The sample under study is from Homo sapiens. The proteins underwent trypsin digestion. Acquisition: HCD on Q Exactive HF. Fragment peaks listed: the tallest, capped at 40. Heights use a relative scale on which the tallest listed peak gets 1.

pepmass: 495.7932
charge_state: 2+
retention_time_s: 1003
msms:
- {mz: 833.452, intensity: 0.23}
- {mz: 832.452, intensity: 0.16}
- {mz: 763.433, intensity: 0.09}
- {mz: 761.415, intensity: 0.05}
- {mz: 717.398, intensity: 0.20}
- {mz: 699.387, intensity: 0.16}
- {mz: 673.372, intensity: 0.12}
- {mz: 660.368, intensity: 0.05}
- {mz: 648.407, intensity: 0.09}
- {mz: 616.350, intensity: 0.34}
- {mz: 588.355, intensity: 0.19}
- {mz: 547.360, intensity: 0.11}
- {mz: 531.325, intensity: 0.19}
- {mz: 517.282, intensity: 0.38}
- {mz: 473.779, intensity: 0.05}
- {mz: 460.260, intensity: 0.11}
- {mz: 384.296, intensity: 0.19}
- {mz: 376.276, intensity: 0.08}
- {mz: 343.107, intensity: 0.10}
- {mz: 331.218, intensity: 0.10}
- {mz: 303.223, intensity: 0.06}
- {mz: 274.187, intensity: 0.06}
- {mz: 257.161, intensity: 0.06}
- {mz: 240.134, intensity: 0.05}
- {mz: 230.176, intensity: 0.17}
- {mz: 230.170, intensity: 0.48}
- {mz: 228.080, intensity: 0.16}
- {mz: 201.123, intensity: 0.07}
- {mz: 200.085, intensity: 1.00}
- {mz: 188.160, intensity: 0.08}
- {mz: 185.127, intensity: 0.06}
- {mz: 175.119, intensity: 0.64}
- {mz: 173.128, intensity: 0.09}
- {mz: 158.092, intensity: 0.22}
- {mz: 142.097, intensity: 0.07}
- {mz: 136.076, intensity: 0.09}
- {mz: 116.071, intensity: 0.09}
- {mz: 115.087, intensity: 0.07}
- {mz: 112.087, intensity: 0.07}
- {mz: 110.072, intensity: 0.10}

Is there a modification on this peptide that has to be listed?
Yes, a TMT 6/10/11-plex tag on the N-terminus.

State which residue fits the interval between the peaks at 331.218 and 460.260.
With a residue mass of 129.043, glutamate (E) matches the gap of 129.042.

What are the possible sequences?
[+229.1629]-TEGVTVR
Reliability: high, 99%
Alternatives: none found

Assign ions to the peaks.
112.09: immonium R-NH3; 158.09: y1-NH3; 175.12: y1; 230.17: tag ion; 257.16: y2-NH3; 274.19: y2; 303.22: a1; 331.22: b1; 460.26: b2; 517.28: b3; 531.33: y5; 588.36: a4; 616.35: b4; 660.37: y6; 699.39: b5-H2O; 717.40: b5

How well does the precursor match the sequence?
The expected m/z is 495.7927, making the error +1.0 ppm.

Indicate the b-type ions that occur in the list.
b1, b2, b3, b4 and b5.

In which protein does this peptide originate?
Glycine amidinotransferase, mitochondrial (GATM, P50440), residues 136 to 142.